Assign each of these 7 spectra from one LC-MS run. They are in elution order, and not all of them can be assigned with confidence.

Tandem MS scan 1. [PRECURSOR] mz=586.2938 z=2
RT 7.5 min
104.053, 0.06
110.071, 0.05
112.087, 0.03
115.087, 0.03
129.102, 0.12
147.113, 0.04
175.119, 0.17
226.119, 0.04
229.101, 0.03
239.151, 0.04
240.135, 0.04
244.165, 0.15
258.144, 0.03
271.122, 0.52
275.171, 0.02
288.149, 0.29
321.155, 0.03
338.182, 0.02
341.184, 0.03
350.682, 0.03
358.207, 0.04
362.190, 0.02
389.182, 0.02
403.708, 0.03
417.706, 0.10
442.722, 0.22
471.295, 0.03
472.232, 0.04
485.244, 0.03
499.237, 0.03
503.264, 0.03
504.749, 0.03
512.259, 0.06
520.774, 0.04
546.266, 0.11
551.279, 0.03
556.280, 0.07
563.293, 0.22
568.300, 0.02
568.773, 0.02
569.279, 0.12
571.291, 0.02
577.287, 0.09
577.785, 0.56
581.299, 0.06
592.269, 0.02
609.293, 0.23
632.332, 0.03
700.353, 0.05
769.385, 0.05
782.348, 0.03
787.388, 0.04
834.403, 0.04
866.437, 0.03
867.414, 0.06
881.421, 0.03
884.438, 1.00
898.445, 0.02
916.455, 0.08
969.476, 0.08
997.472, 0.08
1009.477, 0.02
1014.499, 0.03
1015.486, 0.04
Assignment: no reliable match

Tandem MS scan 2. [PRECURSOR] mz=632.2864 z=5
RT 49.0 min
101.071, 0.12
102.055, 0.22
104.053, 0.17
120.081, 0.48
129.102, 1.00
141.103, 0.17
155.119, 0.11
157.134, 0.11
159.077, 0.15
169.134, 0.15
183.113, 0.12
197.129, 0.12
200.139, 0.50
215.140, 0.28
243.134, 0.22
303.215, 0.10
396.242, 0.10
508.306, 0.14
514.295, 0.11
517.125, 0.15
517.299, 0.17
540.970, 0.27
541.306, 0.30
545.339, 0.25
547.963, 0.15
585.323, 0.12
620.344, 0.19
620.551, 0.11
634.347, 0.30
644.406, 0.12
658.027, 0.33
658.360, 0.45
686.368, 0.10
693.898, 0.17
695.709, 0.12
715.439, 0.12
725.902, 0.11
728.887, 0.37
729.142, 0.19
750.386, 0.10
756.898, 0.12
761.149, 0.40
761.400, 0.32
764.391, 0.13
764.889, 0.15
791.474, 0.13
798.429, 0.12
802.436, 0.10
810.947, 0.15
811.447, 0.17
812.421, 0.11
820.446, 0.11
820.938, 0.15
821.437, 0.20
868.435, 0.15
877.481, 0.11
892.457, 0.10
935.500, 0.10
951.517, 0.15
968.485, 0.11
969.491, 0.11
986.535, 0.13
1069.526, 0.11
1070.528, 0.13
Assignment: not identified

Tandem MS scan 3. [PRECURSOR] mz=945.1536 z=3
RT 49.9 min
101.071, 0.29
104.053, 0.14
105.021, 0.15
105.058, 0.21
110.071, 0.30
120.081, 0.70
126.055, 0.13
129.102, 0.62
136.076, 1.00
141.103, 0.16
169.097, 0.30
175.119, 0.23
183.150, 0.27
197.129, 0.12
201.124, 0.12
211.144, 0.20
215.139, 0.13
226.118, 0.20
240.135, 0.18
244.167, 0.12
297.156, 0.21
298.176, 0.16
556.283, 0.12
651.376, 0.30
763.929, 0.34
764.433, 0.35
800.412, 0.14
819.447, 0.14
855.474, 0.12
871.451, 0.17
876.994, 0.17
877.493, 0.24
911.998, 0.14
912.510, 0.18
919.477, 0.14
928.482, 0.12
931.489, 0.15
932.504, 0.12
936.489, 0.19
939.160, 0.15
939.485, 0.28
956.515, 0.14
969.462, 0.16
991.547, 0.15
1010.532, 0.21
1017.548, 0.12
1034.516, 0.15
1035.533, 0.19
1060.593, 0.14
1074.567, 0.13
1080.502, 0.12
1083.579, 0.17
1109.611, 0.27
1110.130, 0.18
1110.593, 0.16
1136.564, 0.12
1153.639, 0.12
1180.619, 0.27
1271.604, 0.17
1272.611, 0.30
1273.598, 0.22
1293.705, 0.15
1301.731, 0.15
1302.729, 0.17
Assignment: unassigned

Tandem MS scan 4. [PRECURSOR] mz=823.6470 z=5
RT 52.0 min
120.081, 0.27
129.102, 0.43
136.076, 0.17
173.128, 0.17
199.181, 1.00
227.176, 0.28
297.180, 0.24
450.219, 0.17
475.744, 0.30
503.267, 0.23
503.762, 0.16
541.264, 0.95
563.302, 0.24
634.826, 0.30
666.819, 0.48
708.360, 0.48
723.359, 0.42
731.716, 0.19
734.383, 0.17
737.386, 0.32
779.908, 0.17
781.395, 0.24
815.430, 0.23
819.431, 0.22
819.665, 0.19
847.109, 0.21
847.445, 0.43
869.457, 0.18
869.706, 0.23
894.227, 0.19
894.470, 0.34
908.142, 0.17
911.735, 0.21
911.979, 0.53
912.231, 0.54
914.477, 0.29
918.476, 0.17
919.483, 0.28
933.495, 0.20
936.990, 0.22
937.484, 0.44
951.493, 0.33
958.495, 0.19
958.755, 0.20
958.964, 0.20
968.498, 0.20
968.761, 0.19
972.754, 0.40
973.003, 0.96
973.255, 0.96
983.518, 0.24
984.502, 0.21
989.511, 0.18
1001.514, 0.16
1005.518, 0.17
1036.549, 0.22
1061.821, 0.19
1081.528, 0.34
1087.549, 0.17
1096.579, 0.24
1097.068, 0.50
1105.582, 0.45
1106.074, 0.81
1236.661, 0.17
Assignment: LISLDSLLANNKNGRLKDLGDVYHDISLVSSSLLTDSK - 60%
Annotated peaks:
mz,ion
129.102,y1-H2O
136.076,imm(Y)
199.181,a2
227.176,b2
450.219,y4
563.302,y5
937.484,y9
1036.549,y10
1236.661,y12

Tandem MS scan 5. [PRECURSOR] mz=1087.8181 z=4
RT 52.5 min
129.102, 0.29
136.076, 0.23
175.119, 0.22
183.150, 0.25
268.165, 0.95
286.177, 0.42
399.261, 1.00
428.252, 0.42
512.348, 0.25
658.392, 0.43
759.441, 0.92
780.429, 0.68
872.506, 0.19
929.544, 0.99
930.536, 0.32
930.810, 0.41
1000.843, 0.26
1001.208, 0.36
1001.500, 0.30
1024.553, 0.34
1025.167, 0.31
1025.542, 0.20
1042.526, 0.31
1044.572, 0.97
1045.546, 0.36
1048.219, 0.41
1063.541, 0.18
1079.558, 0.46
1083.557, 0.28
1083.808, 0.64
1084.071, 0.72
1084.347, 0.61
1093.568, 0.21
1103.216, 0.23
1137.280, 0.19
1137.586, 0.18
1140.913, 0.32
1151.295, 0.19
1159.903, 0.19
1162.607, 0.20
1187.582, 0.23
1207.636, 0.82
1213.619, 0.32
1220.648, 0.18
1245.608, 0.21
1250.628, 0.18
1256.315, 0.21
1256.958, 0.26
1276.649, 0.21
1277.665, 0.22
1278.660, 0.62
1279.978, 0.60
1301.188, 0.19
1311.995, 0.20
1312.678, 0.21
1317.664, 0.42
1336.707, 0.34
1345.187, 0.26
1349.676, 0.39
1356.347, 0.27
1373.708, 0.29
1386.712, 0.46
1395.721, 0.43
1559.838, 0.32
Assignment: none found

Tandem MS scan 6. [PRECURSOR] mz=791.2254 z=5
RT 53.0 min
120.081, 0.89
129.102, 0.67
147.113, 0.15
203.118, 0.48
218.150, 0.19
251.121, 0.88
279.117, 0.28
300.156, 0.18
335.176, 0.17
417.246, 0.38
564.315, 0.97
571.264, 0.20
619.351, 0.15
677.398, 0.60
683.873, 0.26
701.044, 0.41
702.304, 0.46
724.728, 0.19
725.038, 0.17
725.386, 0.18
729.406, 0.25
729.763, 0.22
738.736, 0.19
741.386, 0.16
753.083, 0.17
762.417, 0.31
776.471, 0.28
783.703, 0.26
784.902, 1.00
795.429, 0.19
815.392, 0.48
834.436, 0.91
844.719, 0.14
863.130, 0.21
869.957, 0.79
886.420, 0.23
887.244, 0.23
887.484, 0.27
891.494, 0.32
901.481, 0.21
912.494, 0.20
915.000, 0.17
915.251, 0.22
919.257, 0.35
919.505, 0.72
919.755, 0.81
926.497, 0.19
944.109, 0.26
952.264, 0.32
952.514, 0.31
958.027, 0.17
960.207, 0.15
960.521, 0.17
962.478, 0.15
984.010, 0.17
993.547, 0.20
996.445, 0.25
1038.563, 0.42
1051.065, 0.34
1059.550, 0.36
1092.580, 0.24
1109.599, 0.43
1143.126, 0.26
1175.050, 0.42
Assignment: no reliable match
Part of the spectrum fits: RDPMAMLPFIGYHVGDYWQHWLDMGK (4+), giving y1 147.113, y3 335.176, b5 571.264, b6 702.304, b7 815.392, y7 886.420

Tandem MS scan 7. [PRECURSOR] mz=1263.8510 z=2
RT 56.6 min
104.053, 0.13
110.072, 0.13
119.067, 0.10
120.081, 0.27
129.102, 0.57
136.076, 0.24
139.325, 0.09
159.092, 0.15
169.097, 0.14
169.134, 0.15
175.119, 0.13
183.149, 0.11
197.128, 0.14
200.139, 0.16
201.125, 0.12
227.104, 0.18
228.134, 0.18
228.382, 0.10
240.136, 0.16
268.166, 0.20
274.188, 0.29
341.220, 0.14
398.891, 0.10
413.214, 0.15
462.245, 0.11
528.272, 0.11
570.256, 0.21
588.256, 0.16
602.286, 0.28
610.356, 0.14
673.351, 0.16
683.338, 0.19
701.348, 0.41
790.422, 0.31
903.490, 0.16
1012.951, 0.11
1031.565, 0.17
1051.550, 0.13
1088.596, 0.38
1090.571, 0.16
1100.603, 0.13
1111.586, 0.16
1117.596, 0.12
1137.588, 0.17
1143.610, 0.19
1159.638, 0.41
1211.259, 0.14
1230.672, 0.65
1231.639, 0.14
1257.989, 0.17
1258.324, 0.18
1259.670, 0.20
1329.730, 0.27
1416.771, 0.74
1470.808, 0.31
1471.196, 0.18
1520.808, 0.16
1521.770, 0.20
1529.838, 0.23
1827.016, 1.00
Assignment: no peptide assigned

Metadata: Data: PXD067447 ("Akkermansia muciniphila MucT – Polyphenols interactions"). The sample derives from Akkermansia muciniphila ATCC BAA-835. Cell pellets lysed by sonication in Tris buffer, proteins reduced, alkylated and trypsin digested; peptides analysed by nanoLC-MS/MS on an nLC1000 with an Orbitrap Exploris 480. Recorded for this sample: strain: MucT (ATCC BAA-835); material: cells; medium: basal medium; treatment: vehicle control; time: 12 h. Proteins were cut into peptides with trypsin. Instrument used: Orbitrap Exploris 480. Fragmentation used: HCD.